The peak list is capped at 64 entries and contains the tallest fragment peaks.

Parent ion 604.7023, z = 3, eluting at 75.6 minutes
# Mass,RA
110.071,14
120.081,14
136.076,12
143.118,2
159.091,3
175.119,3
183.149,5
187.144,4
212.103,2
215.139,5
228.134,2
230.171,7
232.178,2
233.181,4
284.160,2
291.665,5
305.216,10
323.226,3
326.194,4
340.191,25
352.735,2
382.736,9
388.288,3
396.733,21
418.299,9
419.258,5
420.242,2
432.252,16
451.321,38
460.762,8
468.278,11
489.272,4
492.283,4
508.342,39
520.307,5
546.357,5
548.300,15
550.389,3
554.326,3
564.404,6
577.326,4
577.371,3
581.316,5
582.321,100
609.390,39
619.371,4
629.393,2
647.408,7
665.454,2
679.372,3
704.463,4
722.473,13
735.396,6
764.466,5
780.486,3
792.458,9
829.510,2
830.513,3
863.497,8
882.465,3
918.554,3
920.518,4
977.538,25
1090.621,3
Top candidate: [+304.2071]-YNPLAGGLLTGK[+304.2071] (near certain)
Modified residues: a TMTpro tag on the N-terminus and a TMTpro tag on K12; Matched intensity: 57%; Cleavages seen: 11 of 11; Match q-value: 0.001; Neutral mass: 1811.085 Da
Matched peaks:
m/z 136.076: immonium Y
m/z 187.144: LT-CO internal
m/z 212.103: NP internal
m/z 215.139: LT internal
m/z 228.134: GGL internal
m/z 305.216: intact tag
m/z 352.735: y4-H2O++
m/z 451.321: y1
m/z 468.278: b1
m/z 508.342: y2
m/z 554.326: a2
m/z 582.321: b2
m/z 609.390: y3
m/z 679.372: b3
m/z 704.463: y4-H2O
m/z 722.473: y4
m/z 764.466: a4
m/z 792.458: b4
m/z 863.497: b5
m/z 920.518: b6
m/z 977.538: b7
m/z 1090.621: b8

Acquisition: Species: Homo sapiens. The sample: material: cells. The digest was prepared with trypsin. The fragments were produced by HCD.